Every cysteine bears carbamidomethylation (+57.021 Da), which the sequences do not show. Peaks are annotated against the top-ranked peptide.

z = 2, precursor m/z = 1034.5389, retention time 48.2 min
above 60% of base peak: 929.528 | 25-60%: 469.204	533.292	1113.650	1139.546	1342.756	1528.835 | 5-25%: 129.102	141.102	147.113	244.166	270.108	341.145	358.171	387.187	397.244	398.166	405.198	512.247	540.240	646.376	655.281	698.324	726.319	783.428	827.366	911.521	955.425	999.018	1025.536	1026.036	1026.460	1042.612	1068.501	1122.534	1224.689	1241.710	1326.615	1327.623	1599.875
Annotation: 147.113 (y1 +K), 405.198 (y3 +EE), 533.292 (y4 +K), 646.376 (y5 +I), 929.528 (y8 +PSV), 1042.612 (y9 +L), 1113.650 (y10 +A), 1241.710 (y11 +Q), 1342.756 (y12 +T), 1528.835 (y13 +W), 1599.875 (y14 +A), 999.018 (y18²⁺), 341.145 (b4), 469.204 (b5 +Q), 540.240 (b6 +A), 726.319 (b7 +W), 827.366 (b8 +T), 955.425 (b9 +Q), 1026.460 (b10 +A), 1139.546 (b11 +L), 129.102 (y1-H2O), 387.187 (y3-H2O), 911.521 (y8-H2O), 1224.689 (y11-NH3), 141.102 (a2), 512.247 (a6), 698.324 (a7), 1025.536 (parent-H2O²⁺), 270.108 (int. PGD), 397.244 (int. LPSV), 398.166 (int. PGDQ), 655.281 (int. PGDQAW), 1026.036 (parent-H2O²⁺ M+1)
Call: APGDQAWTQALPSVIKEEK
P(correct): 0.99
Alternatives: -
Chemical formula: C92H146N24O30; Theoretical neutral mass: 2067.0637 Da; Error: -0.2 ppm; Share of listed intensity explained: 91%; Backbone bonds with an ion: 13 of 18; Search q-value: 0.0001; Taxon: Homo sapiens

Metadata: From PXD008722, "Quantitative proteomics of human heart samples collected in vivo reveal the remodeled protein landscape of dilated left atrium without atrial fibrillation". Sample organism: Homo sapiens. Experimental condition: material: right atrium biopsy; clinical group: mitral valve regurgitation; fraction: 8. The protease used was trypsin. Mass spectrometer: Q Exactive. Fragmentation method: HCD.